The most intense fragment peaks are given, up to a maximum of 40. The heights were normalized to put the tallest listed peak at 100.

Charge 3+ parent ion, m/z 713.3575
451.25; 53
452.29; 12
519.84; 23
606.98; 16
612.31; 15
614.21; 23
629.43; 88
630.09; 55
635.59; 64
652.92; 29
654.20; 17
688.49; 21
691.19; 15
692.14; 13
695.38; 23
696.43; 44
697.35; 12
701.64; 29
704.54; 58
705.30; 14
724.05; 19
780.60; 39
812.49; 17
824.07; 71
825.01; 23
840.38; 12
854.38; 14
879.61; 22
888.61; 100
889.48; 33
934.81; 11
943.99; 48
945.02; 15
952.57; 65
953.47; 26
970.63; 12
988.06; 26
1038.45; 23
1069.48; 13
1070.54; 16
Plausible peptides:
1) YAQESLAAHEPSSIEQHLK - very high
Elemental formula: C93H144N26O32; Theoretical neutral mass: 2137.0440 Da; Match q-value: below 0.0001
What each peak is: 654.20 = y5, 854.38 = y7, 1038.45 = y9, 519.84 = y9 2+, 652.92 = y11 2+, 688.49 = y12 2+, 724.05 = y13 2+, 780.60 = y14 2+, 824.07 = y15 2+, 888.61 = y16 2+, 952.57 = y17 2+, 635.59 = y17 3+, 879.61 = y16-H2O 2+

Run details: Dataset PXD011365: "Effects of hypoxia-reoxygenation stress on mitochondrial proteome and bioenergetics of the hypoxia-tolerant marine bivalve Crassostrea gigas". Sample source (organism): Magallana gigas. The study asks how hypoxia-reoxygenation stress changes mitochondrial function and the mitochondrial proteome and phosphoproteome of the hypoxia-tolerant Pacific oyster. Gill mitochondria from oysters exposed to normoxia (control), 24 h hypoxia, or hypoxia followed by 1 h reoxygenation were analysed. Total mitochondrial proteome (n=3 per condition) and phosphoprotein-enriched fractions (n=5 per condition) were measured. Sample conditions: material: gill mitochondria; extract: phosphoprotein-enriched mitochondrial proteins. Protease used: trypsin. The fragment scans are low resolution (about ±0.5 m/z).